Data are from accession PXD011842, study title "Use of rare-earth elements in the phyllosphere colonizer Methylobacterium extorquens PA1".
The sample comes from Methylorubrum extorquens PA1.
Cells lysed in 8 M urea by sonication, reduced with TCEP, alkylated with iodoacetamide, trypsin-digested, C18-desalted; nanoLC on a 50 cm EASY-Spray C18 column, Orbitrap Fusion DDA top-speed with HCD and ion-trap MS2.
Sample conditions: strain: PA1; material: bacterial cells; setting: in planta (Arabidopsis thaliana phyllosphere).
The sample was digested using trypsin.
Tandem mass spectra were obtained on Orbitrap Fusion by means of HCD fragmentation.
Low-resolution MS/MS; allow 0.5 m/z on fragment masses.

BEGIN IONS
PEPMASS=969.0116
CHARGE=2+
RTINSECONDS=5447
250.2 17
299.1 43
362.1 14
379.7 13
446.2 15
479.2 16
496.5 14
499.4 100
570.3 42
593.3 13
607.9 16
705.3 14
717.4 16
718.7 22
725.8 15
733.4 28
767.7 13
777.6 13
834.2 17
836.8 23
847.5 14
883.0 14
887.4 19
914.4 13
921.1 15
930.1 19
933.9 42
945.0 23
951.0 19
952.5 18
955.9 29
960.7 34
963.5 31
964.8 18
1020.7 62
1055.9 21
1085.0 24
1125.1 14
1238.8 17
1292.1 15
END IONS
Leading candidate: NALFLDGSVSSLYAPGLGR
Posterior probability: 0.90
Chemical formula: C87H137N23O27
Calculated monoisotopic mass: 1936.0054 Da
Bond coverage: 7 of 18
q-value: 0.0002
Order not shown by the fragments: N1-L3, L5-V9, S11-L12, P15-R19
Fragment assignments: 299.1 (b3) | 446.2 (b4) | 499.4 (y5) | 570.3 (y6) | 733.4 (y7) | 933.9 (y9) | 1020.7 (y10)